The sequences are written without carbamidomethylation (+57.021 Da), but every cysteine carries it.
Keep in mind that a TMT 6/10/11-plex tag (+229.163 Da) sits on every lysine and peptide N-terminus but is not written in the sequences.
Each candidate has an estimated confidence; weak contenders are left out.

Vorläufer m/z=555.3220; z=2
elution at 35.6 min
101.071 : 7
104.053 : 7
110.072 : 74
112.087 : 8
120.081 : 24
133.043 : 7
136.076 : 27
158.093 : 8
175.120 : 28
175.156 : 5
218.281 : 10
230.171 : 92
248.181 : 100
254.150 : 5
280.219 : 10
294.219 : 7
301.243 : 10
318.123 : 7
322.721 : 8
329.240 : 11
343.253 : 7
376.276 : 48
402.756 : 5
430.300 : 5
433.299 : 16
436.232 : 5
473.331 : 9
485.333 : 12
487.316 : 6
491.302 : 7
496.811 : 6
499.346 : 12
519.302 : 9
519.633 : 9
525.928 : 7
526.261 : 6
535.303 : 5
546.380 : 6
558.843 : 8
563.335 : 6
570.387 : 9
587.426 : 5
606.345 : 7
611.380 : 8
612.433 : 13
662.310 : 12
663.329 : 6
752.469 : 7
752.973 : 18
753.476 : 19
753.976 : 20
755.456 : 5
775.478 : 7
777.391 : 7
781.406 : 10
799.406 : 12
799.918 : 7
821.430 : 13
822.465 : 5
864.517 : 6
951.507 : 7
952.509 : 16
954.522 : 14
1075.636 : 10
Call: VGILYCR
Est. probability: 90%
PTMs: only the fixed ones; Theoretical neutral mass: 1108.6266 Da; Precursor mass error: +2.6 ppm; Taxon: Rattus norvegicus; Precursor neutral mass: 1108.629 Da; Residues whose order the peaks leave open: G2-I3, Y5-C6
Annotation:
ion	m/z
R-NH3 immonium	112.09
C(cam) immonium	133.04
Y immonium	136.08
y1-NH3	158.09
y1	175.12
intact tag	230.17
a1	301.24
y2-NH3	318.12
b1	329.24
b3	499.35
b4	612.43
y6	781.41

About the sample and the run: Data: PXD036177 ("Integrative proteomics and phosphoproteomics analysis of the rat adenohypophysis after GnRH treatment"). This one is from Rattus norvegicus. Sample conditions: material: adenohypophysis; multiplexed conditions: negative control and GnRH (gonadorelin) treated. The proteins underwent trypsin digestion. The spectra come from Q Exactive HF, and fragmentation was by HCD.